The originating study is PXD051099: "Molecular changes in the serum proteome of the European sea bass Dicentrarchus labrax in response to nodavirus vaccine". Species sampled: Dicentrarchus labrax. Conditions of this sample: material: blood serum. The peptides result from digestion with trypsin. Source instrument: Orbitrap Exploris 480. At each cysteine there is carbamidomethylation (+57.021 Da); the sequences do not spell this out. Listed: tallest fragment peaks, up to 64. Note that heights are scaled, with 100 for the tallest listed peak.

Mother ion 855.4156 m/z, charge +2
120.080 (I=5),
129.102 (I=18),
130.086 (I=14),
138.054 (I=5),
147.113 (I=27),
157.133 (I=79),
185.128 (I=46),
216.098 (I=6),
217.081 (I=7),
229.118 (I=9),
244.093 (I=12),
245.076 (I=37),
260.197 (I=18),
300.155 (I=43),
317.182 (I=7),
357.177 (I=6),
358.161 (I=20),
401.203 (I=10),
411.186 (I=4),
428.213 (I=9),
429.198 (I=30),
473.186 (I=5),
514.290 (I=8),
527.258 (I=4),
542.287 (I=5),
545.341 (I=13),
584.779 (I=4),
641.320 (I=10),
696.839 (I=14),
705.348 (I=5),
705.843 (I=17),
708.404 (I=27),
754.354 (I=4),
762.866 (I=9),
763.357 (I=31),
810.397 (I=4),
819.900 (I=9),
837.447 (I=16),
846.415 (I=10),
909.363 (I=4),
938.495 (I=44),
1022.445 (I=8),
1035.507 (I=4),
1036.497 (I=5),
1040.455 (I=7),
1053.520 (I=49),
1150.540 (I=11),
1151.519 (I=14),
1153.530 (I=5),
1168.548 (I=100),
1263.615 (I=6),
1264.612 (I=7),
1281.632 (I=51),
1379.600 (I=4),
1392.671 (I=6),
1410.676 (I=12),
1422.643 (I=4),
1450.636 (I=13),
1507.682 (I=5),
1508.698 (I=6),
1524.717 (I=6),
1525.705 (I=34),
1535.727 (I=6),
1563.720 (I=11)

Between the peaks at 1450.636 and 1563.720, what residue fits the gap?
Difference 113.084, in line with leucine or isoleucine (L/I) (residue mass 113.084).

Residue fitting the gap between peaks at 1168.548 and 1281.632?
Difference 113.084, in line with leucine or isoleucine (L/I) (residue mass 113.084).

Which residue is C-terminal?
Lysine, K.

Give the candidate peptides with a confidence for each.
ALDQ[Deamidated]LDDTEYRELK (99%)

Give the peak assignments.
129.102 -> y1-18, 130.086 -> y1-17, 147.113 -> y1, 157.133 -> a2, 185.128 -> b2, 217.081 -> internal-DT, 229.118 -> internal-LD, 245.076 -> internal-DQ[Deamidated], 260.197 -> y2, 300.155 -> b3, 358.161 -> internal-LDQ[Deamidated], 401.203 -> a4, 411.186 -> b4-18, 429.198 -> b4, 473.186 -> internal-DQ[Deamidated]LD, 514.290 -> a5, 542.287 -> b5, 545.341 -> y4, 584.779 -> y9^2, 641.320 -> y10^2, 696.839 -> y11-18^2, 705.843 -> y11^2, 708.404 -> y5, 754.354 -> y12-18^2, 763.357 -> y12^2, 819.900 -> y13^2, 837.447 -> y6, 846.415 -> prec-18^2, 938.495 -> y7, 1035.507 -> y8-18, 1036.497 -> y8-17, 1053.520 -> y8, 1150.540 -> y9-18, 1151.519 -> y9-17, 1168.548 -> y9, 1263.615 -> y10-18, 1264.612 -> y10-17, 1281.632 -> y10, 1392.671 -> y11-18, 1410.676 -> y11, 1422.643 -> a12, 1450.636 -> b12, 1507.682 -> y12-18, 1508.698 -> y12-18 M+1, 1525.705 -> y12, 1535.727 -> a13, 1563.720 -> b13

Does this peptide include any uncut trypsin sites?
1 skipped, after R11.

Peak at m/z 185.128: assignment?
The peak at m/z 185.128 is b2: the first 2 residues (AL), charge 1+.

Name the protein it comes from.
Apolipoprotein A-I (LOC127362115, A0A8P4GDQ8), residues 50 to 63.